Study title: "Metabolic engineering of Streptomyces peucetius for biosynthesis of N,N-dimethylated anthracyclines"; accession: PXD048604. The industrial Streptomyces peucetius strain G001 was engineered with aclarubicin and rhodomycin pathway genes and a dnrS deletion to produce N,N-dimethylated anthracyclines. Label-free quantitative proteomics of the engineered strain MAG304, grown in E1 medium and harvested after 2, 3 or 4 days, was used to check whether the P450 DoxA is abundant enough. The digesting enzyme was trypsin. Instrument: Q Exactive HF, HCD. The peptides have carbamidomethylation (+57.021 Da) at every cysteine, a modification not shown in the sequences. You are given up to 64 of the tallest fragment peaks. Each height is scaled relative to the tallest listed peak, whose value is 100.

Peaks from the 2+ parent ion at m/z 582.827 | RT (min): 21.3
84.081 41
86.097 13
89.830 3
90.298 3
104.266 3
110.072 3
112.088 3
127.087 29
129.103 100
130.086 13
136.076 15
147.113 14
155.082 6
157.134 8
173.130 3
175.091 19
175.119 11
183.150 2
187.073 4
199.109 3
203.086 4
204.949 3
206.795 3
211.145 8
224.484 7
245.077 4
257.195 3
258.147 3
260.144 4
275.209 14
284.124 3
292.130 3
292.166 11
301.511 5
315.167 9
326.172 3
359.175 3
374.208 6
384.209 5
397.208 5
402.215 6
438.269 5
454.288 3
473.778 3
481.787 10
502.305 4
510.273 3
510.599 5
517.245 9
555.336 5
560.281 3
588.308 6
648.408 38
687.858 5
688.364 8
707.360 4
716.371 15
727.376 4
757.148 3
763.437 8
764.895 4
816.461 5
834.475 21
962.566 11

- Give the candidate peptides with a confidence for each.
  AMKADPLYKK - 0.99

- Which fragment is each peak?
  {"147.113": "y1 +K", "275.209": "y2 +K", "438.269": "y3 +Y", "648.408": "y5 +PL", "763.437": "y6 +D", "834.475": "y7 +A", "962.566": "y8 +K", "481.787": "y8²⁺", "203.086": "b2 +AM", "402.215": "b4 +KA", "517.245": "b5 +D", "727.376": "b7 +PL", "129.103": "y1-H2O", "130.086": "y1-NH3", "257.195": "y2-H2O", "816.461": "y7-H2O", "384.209": "b4-H2O", "175.091": "a2", "284.124": "internal ADP", "315.167": "internal KAD", "326.172": "internal DPL", "374.208": "internal PLY", "397.208": "internal ADPL", "502.305": "internal PLYK", "84.081": "K-NH3 immonium", "86.097": "L/I immonium", "136.076": "Y immonium"}

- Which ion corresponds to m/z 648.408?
  At m/z 648.408: y5, corresponding to the last 5 residues (PLYKK), charge 1+.

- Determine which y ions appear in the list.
  y1, y2, y3, y5, y6, y7 and y8.